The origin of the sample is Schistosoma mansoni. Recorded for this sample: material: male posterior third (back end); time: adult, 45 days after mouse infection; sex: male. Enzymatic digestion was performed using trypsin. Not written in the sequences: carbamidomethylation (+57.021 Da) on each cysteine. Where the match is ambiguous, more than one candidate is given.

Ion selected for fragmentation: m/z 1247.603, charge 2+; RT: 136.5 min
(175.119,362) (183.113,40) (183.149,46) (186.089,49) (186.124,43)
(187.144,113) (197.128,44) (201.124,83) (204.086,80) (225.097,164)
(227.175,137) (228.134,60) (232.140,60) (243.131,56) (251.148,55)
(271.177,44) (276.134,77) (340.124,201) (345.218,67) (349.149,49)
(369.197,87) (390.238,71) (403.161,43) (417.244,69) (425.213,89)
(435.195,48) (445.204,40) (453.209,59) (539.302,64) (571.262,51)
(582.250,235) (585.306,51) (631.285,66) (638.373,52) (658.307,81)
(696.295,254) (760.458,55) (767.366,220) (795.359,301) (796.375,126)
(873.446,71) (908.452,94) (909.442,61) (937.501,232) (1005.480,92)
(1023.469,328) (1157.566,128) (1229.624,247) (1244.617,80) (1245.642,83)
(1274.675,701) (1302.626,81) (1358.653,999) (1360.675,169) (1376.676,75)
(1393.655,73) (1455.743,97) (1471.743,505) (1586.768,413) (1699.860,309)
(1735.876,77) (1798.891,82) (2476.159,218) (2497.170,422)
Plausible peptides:
- HSDLENVLDIGGSGYPAMVAVHGR, 0.90
Mods: none
Calculated mass: 2493.2071 Da
Bond coverage: 16 of 23
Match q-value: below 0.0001
Taxon: Schistosoma mansoni
Residues the ladder does not order: H1-S2, S13-Y15, P16-M18, A20-V21
Matched peaks:
175.119 → y1
232.140 → y2
369.197 → y3
539.302 → y5
638.373 → y6
937.501 → y9
1244.617 → y12
1358.653 → y14
1471.743 → y15
1586.768 → y16
1699.860 → y17
225.097 → b2
340.124 → b3
453.209 → b4
582.250 → b5
696.295 → b6
795.359 → b7
908.452 → b8
1023.469 → b9
435.195 → b4-H2O
425.213 → a4
767.366 → a7
228.134 → IGG internal